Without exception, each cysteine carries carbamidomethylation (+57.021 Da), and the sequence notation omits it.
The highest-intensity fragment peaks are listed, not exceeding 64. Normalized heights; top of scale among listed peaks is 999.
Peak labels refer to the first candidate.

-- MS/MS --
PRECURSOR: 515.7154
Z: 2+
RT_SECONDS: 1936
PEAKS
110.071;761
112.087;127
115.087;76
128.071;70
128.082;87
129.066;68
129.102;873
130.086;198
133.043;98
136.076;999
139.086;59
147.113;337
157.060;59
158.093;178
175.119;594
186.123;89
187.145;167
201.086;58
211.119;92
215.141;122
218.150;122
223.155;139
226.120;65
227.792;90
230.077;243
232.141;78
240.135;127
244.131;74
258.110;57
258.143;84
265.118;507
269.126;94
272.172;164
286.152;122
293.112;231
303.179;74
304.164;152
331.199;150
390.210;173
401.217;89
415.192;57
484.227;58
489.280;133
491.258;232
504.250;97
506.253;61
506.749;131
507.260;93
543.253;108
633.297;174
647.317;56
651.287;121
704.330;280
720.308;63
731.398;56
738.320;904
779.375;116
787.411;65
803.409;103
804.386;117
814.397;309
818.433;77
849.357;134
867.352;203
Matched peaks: 136.076 [immonium Y], 738.320 [y7], 175.119 [y1], 265.118 [a2], 491.258 [y5], 293.112 [b2], 867.352 [y8], 158.093 [y1-NH3], 390.210 [y4], 849.357 [y8-H2O], 112.087 [immonium R-NH3], 286.152 [y3-NH3], 651.287 [y6], 133.043 [immonium C(cam)], 232.141 [y2], 303.179 [y3], 720.308 [y7-H2O]
First choice: YESCTSAGR (99%)
Modified residues: only the fixed ones
Molecular formula: C40H63N13O17S
Calculated monoisotopic mass: 1029.4186 Da
Precursor error: -2.2 ppm
Intensity explained: 41%
Bond coverage: 8 of 8
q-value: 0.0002
Protein match: 72 kDa type IV collagenase (Mmp2, P33434)
Protein's organism: Mus musculus

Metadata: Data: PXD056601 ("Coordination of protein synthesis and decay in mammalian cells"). Organism(s): Mus musculus. The digesting enzyme was trypsin. Run on Orbitrap Exploris 480, fragmented with HCD.